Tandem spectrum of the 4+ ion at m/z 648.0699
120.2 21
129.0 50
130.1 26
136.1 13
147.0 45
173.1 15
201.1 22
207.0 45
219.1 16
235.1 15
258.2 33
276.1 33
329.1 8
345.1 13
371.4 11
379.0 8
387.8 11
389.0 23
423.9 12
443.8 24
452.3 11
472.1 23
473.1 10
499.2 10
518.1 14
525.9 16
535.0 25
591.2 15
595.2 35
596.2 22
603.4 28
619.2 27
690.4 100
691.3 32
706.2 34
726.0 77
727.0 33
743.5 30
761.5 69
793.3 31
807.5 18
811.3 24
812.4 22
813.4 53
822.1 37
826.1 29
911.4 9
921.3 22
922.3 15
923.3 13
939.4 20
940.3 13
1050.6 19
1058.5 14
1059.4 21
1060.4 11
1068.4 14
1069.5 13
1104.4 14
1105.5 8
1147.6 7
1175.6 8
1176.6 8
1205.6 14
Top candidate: EGFRFSSQEAASSFGDDRLLIEK (confidence 99%)
Calculated monoisotopic mass: 2588.2507 Da; Precursor error: -0.1 ppm; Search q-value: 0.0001; Protein match: Propionyl-CoA carboxylase alpha chain, mitochondrial (pcca.L, A0A1L8HH71); Protein positions: 236-258; Organism: Xenopus laevis; Neutral mass: 2588.250 Da; Residues the ladder does not order: E1-R4, F5-S7, G15-D16, D17-L20
Assignments: 120.2 -> immonium F, 129.0 -> y(1)-H2O, 147.0 -> y(1), 276.1 -> y(2), 389.0 -> y(3), 443.8 -> y(7)++, 472.1 -> b(4)-H2O, 473.1 -> b(4)-H2O 13C, 535.0 -> b(9)++, 603.4 -> y(10)++, 619.2 -> b(5)-H2O, 690.4 -> y(12)++, 706.2 -> b(6)-H2O, 726.0 -> y(13)++, 761.5 -> y(14)++, 793.3 -> b(7)-H2O, 811.3 -> b(7), 826.1 -> y(15)++, 911.4 -> a(8), 921.3 -> b(8)-H2O, 922.3 -> b(8)-H2O 13C, 939.4 -> b(8), 940.3 -> b(8) 13C, 1050.6 -> y(19)++, 1058.5 -> y(9), 1068.4 -> b(9), 1205.6 -> y(10)

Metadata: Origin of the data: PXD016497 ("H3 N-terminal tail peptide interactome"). Sampled organism(s): Xenopus laevis. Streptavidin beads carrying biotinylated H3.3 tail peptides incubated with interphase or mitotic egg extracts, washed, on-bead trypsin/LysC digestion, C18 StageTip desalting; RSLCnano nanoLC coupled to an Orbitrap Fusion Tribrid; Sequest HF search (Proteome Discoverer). Conditions of this sample: material: egg extract; extract: biotinylated H3.3 N-terminal tail peptide pull-down, streptavidin beads. The peptides come from proteins digested with trypsin. The spectra were recorded with HCD fragmentation. MS2 resolution: low (0.5 m/z tolerance).